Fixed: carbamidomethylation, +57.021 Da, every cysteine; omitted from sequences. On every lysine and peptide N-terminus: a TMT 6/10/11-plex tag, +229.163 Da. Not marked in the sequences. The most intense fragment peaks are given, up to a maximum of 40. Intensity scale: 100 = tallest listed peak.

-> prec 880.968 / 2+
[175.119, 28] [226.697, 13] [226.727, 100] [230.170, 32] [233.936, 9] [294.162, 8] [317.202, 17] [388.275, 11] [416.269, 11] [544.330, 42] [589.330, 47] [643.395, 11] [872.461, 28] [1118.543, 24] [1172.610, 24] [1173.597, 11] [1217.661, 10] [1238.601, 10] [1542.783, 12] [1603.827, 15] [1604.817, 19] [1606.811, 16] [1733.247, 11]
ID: SVQVNNVSDLATER [0.90]
PTMs: only the fixed ones
Share of listed intensity explained: 56%
Cleavages seen: 6 of 13
Precursor neutral mass: 1759.921 Da
Annotated peaks: 175.119 y1, 589.330 y5, 1118.543 y10, 317.202 b1, 416.269 b2, 544.330 b3, 643.395 b4, 1172.610 b9, 388.275 a2, 872.461 prec-17^2, 230.170 tag ion, 1173.597 b9 13C

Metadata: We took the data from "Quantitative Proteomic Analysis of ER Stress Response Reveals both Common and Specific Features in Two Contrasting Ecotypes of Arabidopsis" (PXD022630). The biological source of the sample is Arabidopsis thaliana. Sample conditions: material: whole seedlings. Protease for the digest: trypsin. Fragmentation was carried out by HCD, with Q Exactive as the instrument.